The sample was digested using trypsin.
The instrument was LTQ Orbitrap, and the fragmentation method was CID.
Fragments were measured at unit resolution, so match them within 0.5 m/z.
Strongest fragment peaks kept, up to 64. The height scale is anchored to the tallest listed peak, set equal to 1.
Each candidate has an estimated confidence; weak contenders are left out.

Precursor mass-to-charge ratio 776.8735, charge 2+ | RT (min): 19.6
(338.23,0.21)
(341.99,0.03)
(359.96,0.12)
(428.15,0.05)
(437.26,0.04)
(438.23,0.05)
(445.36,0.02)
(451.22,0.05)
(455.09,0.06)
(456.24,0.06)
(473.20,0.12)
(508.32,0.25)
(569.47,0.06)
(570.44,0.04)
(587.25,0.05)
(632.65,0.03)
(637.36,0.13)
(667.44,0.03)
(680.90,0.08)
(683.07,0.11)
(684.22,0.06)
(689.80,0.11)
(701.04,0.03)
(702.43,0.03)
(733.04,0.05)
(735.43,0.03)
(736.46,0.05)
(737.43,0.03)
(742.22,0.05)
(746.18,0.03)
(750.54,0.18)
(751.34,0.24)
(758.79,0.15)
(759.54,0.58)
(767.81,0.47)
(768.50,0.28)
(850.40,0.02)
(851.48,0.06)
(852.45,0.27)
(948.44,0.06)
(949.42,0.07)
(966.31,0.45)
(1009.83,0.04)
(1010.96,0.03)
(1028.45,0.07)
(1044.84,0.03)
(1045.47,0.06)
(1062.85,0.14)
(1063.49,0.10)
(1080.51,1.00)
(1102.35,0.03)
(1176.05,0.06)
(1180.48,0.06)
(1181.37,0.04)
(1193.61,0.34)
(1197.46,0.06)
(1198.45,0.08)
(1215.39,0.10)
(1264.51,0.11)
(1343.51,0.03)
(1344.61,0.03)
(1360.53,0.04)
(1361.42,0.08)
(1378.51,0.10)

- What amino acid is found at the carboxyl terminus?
  The residue is arginine (R).

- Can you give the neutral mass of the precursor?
  1551.732 Da, the result of (m/z minus 1.00728) times 2.

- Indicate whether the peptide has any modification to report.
  No reportable modification.

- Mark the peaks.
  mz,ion
338.23,y2
451.22,y3
508.32,y4
637.36,y5
751.34,y6
852.45,y7
966.31,y8
1080.51,y9
1193.61,y10
1264.51,y11
689.80,y12^2
359.96,b4
473.20,b5
587.25,b6
1045.47,b10
1102.35,b11
1215.39,b12
948.44,y8-18
949.42,y8-17
1063.49,y9-17
680.90,y12-18^2
341.99,b4-18
455.09,b5-18
456.24,b5-17
1028.45,b10-17
1197.46,b12-18
1198.45,b12-17
445.36,a5
1378.51,b13 or y12
767.81,parent-18^2

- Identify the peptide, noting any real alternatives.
  SSNALNNTNEGLYR
P(correct): 0.99

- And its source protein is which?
  Oligopeptide ABC transporter, substrate binding protein (oppA, F9UN51), residues 57 to 70.

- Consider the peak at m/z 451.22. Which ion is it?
  m/z 451.22: y3, the last 3 residues (LYR), charge 1+.